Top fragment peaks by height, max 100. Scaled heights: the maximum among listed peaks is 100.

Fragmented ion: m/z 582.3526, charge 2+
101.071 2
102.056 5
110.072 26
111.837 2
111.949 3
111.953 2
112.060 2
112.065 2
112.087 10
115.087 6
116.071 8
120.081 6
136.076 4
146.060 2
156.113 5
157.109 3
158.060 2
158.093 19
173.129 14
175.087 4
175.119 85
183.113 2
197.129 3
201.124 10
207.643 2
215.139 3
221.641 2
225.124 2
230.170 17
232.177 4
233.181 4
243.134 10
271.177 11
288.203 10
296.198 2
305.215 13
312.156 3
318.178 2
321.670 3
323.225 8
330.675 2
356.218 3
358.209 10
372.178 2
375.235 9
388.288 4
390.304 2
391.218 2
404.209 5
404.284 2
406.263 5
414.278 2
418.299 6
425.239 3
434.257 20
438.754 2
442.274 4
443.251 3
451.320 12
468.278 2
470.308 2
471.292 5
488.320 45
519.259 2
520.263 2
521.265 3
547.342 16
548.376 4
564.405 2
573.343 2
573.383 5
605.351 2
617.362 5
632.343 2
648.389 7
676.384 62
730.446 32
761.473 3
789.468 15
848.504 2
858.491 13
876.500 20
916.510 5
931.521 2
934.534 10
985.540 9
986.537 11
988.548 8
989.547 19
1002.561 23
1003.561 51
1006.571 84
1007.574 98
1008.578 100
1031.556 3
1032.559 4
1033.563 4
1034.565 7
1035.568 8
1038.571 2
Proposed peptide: (tmtpro)-ELEISLR (about even); (tmtpro)-EIELSIR (about even)
Precursor neutral mass: 1162.691 Da
Fragment annotation (first sequence): 102.056 is imm E, 112.087 is imm R-NH3, 157.109 is y1-H2O, 158.093 is y1-NH3, 175.119 is y1, 271.177 is y2-NH3, 288.203 is y2, 305.215 is intact tag, 356.218 is internal LEI, 358.209 is y3-NH3, 375.235 is y3, 406.263 is a1, 434.257 is b1, 443.251 is internal LEIS, 470.308 is y4-H2O, 471.292 is y4-NH3, 488.320 is y4, 547.342 is b2, 573.343 is prec-H2O(2+), 617.362 is y5, 648.389 is a3, 676.384 is b3, 730.446 is y6, 761.473 is a4, 789.468 is b4, 848.504 is a5, 858.491 is b5-H2O, 876.500 is b5

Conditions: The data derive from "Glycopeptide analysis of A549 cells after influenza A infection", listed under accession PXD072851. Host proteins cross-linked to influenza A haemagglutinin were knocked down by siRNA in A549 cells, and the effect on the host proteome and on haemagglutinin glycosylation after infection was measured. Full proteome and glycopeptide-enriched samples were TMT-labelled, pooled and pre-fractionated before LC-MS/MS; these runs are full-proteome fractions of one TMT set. Sample conditions: organism: Homo sapiens; influenza A virus; strain: A549; material: cells; fraction: F14. Proteins were proteolysed with trypsin. Precursor fragmentation: HCD.